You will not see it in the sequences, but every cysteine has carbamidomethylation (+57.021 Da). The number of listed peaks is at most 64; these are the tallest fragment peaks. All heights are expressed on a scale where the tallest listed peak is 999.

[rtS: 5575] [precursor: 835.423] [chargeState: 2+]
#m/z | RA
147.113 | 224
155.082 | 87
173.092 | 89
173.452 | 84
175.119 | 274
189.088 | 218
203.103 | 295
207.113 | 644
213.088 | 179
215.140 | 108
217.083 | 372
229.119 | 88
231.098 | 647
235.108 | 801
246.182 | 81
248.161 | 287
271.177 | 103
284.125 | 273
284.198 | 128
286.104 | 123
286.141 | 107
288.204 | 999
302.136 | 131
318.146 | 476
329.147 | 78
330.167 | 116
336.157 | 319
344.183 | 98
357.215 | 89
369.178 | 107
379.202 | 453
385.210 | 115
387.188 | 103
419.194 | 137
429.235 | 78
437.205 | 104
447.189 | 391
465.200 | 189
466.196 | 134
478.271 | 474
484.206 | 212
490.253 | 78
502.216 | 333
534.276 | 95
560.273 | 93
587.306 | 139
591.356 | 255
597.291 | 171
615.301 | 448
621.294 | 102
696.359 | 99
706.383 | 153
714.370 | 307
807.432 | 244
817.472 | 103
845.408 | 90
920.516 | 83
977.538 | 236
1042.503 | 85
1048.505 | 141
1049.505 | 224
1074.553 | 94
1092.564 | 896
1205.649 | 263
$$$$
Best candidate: YATEIN(deam)GLTDIVMTK
Confidence in the match: 0.99
Other possibilities: nothing close
Calculated mass: 1668.8280 Da | Backbone bonds with an ion: 13 of 14 | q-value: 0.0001 | Source protein: Adenylosuccinate synthetase (purA, P58793) | Taxon: Fusobacterium nucleatum | Observed mass: 1668.831 Da
Peak assignments:
147.113  y1
248.161  y2
379.202  y3
478.271  y4
591.356  y5
706.383  y6
807.432  y7
920.516  y8
977.538  y9
1092.564  y10
1205.649  y11
235.108  b2
336.157  b3
465.200  b4
1074.553  y10-H2O
318.146  b3-H2O
447.189  b4-H2O
560.273  b5-H2O
845.408  b8-H2O
207.113  a2
437.205  a4
155.082  AT-H2O internal
173.092  AT internal
189.088  TD-CO internal
203.103  TE-CO internal
213.088  TE-H2O internal
215.140  LT internal
217.083  TD internal
229.119  IN(deam) internal
231.098  TE internal
284.125  ATE-H2O internal
286.141  IN(deam)G internal
302.136  ATE internal
330.167  LTD internal
344.183  TEI internal
387.188  N(deam)GLT internal
429.235  TDIV internal

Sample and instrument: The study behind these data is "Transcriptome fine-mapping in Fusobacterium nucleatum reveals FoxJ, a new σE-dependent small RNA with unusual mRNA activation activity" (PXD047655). Species of origin: Fusobacterium nucleatum subsp. nucleatum ATCC 23726. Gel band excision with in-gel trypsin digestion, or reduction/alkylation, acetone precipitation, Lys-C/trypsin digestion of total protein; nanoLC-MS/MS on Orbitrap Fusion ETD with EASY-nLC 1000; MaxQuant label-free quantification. Recorded for this sample: strain: ATCC 23726; material: cells; genome: NZ_CP028109.1. Protein cleavage by trypsin. Instrument used: Orbitrap Fusion. Fragmentation used: HCD.